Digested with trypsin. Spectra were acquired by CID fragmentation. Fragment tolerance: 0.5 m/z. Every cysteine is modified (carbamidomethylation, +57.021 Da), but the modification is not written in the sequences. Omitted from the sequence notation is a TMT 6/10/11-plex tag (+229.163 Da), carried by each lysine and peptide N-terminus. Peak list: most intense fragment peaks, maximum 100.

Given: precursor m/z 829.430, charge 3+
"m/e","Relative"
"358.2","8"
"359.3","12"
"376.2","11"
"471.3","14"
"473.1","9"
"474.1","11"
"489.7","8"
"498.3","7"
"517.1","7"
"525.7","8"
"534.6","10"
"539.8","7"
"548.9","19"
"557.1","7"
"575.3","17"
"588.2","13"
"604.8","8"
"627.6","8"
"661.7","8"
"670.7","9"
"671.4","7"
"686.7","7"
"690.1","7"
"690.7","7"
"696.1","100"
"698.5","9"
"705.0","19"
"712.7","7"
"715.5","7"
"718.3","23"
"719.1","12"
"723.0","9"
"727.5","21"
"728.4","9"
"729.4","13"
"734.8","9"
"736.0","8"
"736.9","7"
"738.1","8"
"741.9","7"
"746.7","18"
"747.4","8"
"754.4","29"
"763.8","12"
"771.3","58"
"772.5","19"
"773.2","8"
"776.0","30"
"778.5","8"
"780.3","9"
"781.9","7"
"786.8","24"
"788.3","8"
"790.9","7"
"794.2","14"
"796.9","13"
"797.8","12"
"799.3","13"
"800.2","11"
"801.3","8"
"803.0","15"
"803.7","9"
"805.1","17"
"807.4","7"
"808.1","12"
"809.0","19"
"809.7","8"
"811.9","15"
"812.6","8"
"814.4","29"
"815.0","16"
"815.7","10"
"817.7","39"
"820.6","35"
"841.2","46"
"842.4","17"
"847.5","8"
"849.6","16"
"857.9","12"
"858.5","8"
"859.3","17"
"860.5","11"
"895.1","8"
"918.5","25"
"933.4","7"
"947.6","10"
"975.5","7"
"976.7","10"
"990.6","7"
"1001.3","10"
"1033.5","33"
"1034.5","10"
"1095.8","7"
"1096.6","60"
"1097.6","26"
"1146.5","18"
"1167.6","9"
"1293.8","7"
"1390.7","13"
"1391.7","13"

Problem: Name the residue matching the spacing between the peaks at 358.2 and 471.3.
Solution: The step is 113.1; leucine or isoleucine (L/I) has residue mass 113.1 and matches it.

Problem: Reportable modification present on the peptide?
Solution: No, nothing to report.

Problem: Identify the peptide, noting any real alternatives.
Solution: QLPADSPGTPFLDFPVTDSPR (confident)

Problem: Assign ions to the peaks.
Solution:
y3: 359.3
y4: 474.1
y5: 575.3
y7: 771.3
y8: 918.5
y9: 1033.5
y11: 1293.8
y12: 1390.7
y12++: 696.1
y13++: 746.7
b1: 358.2
b2: 471.3
b5: 754.4
b9: 1096.6
b12++: 727.5
b13-H2O++: 776.0
b14-H2O++: 849.6
b16-H2O++: 947.6
y7 isotope: 772.5
y9 isotope: 1034.5
b9 isotope: 1097.6
y12 isotope: 1391.7

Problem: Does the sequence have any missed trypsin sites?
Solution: No site was missed.